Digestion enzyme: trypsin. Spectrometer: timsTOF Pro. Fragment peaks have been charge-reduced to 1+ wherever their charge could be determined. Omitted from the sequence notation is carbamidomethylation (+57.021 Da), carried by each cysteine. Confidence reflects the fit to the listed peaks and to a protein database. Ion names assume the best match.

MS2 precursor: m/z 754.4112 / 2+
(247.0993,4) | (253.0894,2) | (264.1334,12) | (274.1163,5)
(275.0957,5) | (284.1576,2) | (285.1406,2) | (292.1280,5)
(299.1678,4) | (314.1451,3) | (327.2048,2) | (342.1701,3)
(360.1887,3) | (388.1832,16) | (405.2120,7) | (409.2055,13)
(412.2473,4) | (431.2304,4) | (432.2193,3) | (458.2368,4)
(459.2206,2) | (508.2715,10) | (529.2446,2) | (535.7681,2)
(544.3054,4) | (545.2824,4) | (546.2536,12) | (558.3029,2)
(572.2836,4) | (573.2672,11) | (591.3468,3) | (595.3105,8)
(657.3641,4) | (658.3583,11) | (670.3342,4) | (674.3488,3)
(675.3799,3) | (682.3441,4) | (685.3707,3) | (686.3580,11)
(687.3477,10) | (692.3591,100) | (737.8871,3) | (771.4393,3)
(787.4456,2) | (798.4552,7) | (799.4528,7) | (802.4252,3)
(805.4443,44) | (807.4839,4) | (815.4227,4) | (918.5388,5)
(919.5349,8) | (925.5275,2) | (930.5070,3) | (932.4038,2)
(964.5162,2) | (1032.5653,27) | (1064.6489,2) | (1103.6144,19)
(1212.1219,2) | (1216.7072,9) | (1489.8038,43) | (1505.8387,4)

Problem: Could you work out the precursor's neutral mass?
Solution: Subtract 1.00728 from the m/z and multiply the result by 2: 1506.808 Da.

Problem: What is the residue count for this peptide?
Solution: The peptide has 13 residues.

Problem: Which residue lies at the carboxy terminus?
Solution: K = lysine.

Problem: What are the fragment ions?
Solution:
  264.1334 a2+
  274.1163 b2-H2O+
  284.1576 internal-PSV
  292.1280 b2+
  299.1678 internal-LAN
  388.1832 b3-NH3+
  405.2120 b3+
  409.2055 y3+
  431.2304 internal-PSVF
  458.2368 b4-H2O+
  459.2206 b4-NH3+
  508.2715 y4+
  546.2536 internal-PSVFD
  572.2836 b5-H2O+
  573.2672 b5-NH3+
  595.3105 y5+
  674.3488 y6-H2O+
  685.3707 b6-H2O+
  686.3580 b6-NH3+
  692.3591 y6+
  787.4456 y7-H2O+
  798.4552 b7-H2O+
  799.4528 b7-H2O+ isotope
  805.4443 y7+
  918.5388 y8+
  1032.5653 y9+
  1103.6144 y10+
  1216.7072 y11+

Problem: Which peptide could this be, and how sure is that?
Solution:
- QYLANLLPSVFDK (prob. 99%)

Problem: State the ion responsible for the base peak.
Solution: m/z 692.3591 is assigned as y6+, that is, the last 6 residues (PSVFDK), charge 1+.

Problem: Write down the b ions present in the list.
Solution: b2 and b3.

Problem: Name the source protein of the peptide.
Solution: Radial spoke head protein 3 homolog A (Rsph3a, Q3UFY4), residues 387 to 399; it is shared, with other genes numbering 1.

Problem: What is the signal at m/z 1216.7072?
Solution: The peak at m/z 1216.7072 is assigned to y11+, which represents the last 11 residues (LANLLPSVFDK), charge 1+.